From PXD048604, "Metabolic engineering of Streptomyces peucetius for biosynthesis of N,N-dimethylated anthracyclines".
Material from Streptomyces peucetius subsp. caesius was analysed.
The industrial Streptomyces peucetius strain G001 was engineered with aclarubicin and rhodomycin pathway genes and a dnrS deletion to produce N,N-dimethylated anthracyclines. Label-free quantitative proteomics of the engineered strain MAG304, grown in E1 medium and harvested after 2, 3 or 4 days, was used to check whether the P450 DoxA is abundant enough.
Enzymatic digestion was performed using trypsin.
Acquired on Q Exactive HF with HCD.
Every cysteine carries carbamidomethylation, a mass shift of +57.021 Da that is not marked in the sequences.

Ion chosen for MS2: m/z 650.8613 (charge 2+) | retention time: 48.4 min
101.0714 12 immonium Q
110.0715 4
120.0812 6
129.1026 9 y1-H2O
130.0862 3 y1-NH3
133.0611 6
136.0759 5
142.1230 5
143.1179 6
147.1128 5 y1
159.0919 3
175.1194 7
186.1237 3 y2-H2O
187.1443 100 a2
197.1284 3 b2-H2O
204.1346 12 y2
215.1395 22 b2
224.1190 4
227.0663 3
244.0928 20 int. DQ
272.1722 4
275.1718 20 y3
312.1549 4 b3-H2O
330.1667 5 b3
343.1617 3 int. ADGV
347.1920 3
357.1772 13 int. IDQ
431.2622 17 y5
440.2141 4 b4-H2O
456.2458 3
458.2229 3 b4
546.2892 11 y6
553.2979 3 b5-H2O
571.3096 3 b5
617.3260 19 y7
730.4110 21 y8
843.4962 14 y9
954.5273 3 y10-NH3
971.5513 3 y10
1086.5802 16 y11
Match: TIDQLLADGVAGK
Reliability: 99%
Other possibilities: none in contention
Molecular formula: C56H97N15O20; Error: +3.5 ppm; Matched intensity: 86%; Backbone bonds with an ion: 10 of 12; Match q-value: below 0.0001; Residues whose order the peaks leave open: T1-I2, G9-V10